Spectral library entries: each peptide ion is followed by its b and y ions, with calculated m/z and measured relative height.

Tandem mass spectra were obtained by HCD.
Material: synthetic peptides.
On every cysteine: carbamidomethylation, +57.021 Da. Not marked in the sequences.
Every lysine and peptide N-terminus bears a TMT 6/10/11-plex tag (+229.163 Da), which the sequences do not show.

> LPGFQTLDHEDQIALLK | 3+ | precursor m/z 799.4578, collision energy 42
343.254 100 b1+
376.276 80 y1+
440.307 3 b2+
489.360 48 y2+
497.328 23 b3+
602.444 27 y3+
619.840 10 b9++
644.397 20 b4+
673.481 41 y4+
684.361 7 b10++
741.875 18 b11++
772.456 15 b5+
786.565 10 y5+
805.904 7 b12++
873.503 11 b6+
914.624 4 y6+
986.587 5 b7+
1029.651 5 y7+
1101.614 20 b8+
1158.693 2 y8+

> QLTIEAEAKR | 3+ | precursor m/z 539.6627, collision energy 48
175.119 71 y1+
302.211 23 y3++
358.229 100 b1+
366.732 1 y4++
402.250 23 y5++
466.772 1 y6++
471.313 53 b2+
523.314 2 y7++
532.377 2 y2+
572.361 67 b3+
573.838 8 y8++
603.414 10 y3+
630.380 9 y9++
685.445 17 b4+
803.494 10 y5+
814.487 17 b5+
885.524 6 b6+
932.536 10 y6+
1014.567 4 b7+
1045.620 6 y7+
1085.604 3 b8+
1146.668 8 y8+
1259.752 4 y9+

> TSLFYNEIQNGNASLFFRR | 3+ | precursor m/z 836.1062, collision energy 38
175.119 54 y1+
331.218 22 b1+
413.240 5 y6++
418.250 22 b2+
448.759 5 y7++
505.780 5 y8++
531.334 54 b3+
534.291 14 y9++
591.312 11 y10++
625.357 3 y4+
655.342 14 y11++
678.402 100 b4+
711.884 27 y12++
738.441 3 y5+
776.405 5 y13++
833.426 5 y14++
841.466 49 b5+
896.510 5 y7+
914.958 8 y15++
955.509 32 b6+
988.492 11 y16++
1045.034 5 y17++
1067.574 5 y9+
1084.551 51 b7+
1088.549 11 y18++
1166.600 14 b18++
1181.617 5 y10+
1197.635 11 b8+
1309.676 3 y11+
1325.694 5 b9+

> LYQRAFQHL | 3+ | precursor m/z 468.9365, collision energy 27
132.102 6 y1+
269.161 9 y2+
395.742 3 b4++
504.795 9 b6++
568.824 100 b7++
637.354 29 b8++

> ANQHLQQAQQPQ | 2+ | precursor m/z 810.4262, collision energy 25
147.076 10 y1+
244.129 100 y2+
301.207 1 b1+
372.188 8 y3+
415.250 1 b2+
461.259 3 b6++
500.246 2 y4+
525.288 7 b7++
543.309 4 b3+
560.807 7 b8++
571.283 2 y5+
624.836 13 b9++
680.368 13 b4+
688.865 28 b10++
699.342 2 y6+
793.452 9 b5+
921.510 6 b6+
1049.569 4 b7+
1120.606 4 b8+
1248.665 4 b9+
1376.723 6 b10+

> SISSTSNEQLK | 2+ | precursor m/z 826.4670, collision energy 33
317.202 60 b1+
376.276 100 y1+
430.286 57 b2+
489.360 32 y2+
517.318 36 b3+
604.350 21 b4+
617.418 36 y3+
705.398 21 b5+
746.461 18 y4+
792.430 16 b6+
860.504 16 y5+
906.473 17 b7+
947.536 24 y6+
1035.516 26 b8+
1048.584 15 y7+
1135.616 26 y8+
1163.574 31 b9+
1222.648 41 y9+
1276.658 22 b10+
1335.732 19 y10+

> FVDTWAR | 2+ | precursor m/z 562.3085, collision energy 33
175.119 51 y1+
246.156 4 y2+
377.239 17 b1+
432.235 4 y3+
476.307 9 b2+
533.283 100 y4+
591.334 94 b3+
648.310 6 y5+
692.382 38 b4+
747.378 13 y6+
878.461 18 b5+
949.498 17 b6+

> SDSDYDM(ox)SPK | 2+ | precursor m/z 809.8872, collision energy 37
317.202 16 b1+
376.276 15 y1+
432.229 48 b2+
473.328 100 y2+
519.261 8 b3+
560.361 24 y3+
634.288 71 b4+
707.396 12 y4+
797.352 11 b5+
822.423 2 y5+
912.378 89 b6+
985.486 5 y6+
1059.414 5 b7+
1146.446 6 b8+
1187.545 3 y8+

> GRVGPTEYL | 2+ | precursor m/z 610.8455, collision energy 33
132.102 9 y1+
287.192 1 b1+
295.165 30 y2+
300.195 3 b4++
348.721 3 b5++
399.245 9 b6++
424.208 1 y3+
443.293 6 b2+
463.766 100 b7++
542.361 3 b3+
545.298 60 b8++
599.383 4 b4+
622.308 3 y5+
679.330 2 y6+
778.398 1 y7+
797.483 2 b6+
926.526 10 b7+
1089.589 2 b8+

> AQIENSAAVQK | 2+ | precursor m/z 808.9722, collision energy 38
301.207 57 b1+
376.276 66 y1+
429.266 100 b2+
504.334 55 y2+
542.350 32 b3+
603.403 35 y3+
671.393 47 b4+
674.440 31 y4+
745.477 18 y5+
785.435 28 b5+
832.509 23 y6+
872.468 24 b6+
943.505 38 b7+
946.552 22 y7+
1014.542 50 b8+
1075.594 28 y8+
1113.610 32 b9+
1188.679 15 y9+
1241.669 13 b10+
1316.737 7 y10+

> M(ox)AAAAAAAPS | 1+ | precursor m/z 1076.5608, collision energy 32
203.103 4 y2+
274.140 2 y3+
377.206 12 b1+
448.243 12 b2+
519.280 26 b3+
590.317 37 b4+
661.354 51 b5+
732.391 66 b6+
803.428 100 b7+
874.465 97 b8+
971.518 1 b9+

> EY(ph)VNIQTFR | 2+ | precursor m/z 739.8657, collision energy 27
175.119 100 y1+
322.187 29 y2+
359.213 37 b1+
423.235 49 y3+
551.294 44 y4+
602.242 18 b2+
664.378 18 y5+
701.311 23 b3+
778.421 15 y6+
815.354 42 b4+
877.489 7 y7+
928.438 50 b5+
1056.496 47 b6+
1120.519 26 y8+
1304.613 18 b8+

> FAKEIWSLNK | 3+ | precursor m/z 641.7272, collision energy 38
376.276 23 y1+
377.239 15 b1+
403.270 10 b3++
448.276 9 b2+
467.792 100 b4++
490.319 38 y2+
524.334 68 b5++
603.403 38 y3+
617.373 39 b6++
660.889 33 b7++
690.435 54 y4+
717.431 9 b8++
738.453 10 y8++
773.971 21 y9++
774.453 29 b9++
876.514 47 y5+
934.576 7 b4+
989.598 10 y6+
1047.660 6 b5+
1118.641 5 y7+
1233.740 2 b6+